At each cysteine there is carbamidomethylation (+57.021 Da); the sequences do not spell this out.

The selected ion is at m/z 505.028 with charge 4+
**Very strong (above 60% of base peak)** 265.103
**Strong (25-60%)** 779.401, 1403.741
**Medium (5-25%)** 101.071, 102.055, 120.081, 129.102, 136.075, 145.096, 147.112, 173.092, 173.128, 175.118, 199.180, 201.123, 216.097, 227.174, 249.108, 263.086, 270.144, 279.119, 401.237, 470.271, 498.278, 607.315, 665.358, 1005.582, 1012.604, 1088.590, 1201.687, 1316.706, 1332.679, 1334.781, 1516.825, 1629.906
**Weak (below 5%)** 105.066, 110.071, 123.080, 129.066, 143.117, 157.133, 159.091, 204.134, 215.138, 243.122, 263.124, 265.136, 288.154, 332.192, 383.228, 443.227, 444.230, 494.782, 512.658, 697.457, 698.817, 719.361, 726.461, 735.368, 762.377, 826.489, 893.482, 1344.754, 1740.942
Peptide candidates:
  TASQLLSDLTDKEALKQR - 0.90
Mods: none | Calculated monoisotopic mass: 2016.0851 Da | Bonds covered: 8 of 17
Explained peaks:
* 1403.741 = y12
* 1516.825 = y13
* 1629.906 = y14
* 145.096 = a2
* 102.055 = imm E
* 101.071 = imm Q
* 1088.590 = y9
* 173.092 = b2
* 1316.706 = y11
* 1201.687 = y10
* 401.237 = y10+++
* 175.118 = y1
* 1740.942 = y15-NH3

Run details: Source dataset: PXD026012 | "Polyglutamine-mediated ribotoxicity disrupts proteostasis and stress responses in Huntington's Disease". Species listed for the study: Homo sapiens and Mus musculus. The sample: method: HCD, Orbitrap MS/MS peak list (MaxQuant). Cleavage enzyme: trypsin. Charge deconvolution was applied to those fragments whose charge was readable.